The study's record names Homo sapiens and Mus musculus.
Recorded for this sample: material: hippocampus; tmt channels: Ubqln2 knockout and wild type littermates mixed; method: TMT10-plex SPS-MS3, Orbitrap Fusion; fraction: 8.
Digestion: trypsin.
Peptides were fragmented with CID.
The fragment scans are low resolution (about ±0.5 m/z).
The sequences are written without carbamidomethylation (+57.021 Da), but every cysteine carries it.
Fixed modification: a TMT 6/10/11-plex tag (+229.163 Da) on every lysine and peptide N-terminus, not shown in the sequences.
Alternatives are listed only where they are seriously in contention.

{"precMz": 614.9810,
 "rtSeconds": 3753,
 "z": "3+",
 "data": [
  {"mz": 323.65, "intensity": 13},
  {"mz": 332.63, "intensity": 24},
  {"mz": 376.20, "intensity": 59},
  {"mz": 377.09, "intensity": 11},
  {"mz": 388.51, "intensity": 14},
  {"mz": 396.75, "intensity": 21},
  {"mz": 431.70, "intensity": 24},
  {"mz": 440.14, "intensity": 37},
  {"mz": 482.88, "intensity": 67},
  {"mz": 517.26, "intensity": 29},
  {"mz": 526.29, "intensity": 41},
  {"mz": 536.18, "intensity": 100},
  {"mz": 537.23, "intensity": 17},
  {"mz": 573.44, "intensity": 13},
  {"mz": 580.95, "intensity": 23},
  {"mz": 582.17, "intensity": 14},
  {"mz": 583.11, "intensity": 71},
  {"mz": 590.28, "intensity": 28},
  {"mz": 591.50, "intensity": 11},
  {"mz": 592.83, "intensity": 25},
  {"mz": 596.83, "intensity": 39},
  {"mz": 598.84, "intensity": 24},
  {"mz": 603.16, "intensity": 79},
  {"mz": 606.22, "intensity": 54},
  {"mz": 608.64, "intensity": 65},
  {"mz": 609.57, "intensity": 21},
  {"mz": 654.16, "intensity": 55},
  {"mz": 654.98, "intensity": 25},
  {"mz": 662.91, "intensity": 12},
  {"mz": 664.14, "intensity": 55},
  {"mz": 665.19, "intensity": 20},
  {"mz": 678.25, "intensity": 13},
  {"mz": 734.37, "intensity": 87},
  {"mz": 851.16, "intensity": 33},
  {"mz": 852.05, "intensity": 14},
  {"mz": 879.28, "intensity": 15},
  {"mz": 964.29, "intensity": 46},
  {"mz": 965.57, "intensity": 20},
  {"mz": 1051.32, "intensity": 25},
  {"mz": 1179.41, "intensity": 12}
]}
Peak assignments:
- y3++, 332.63
- y1, 376.20
- y1 13C, 377.09
- y4++, 396.75
- y5++, 440.14
- b6++, 482.88
- b7-H2O++, 517.26
- b7++, 526.29
- y2, 536.18
- y2 13C, 537.23
- b8++, 590.28
- b9++, 654.16
- y3, 664.14
- y3 13C, 665.19
- b10++, 734.37
- b5, 851.16
- b5 13C, 852.05
- y5, 879.28
- b6, 964.29
- b7, 1051.32
- b8, 1179.41
Likeliest peptide: AEYEELSQQCK
ID confidence: 99%
PTMs: only the fixed ones
Monoisotopic mass: 1841.9235 Da
Precursor error: -1.3 ppm
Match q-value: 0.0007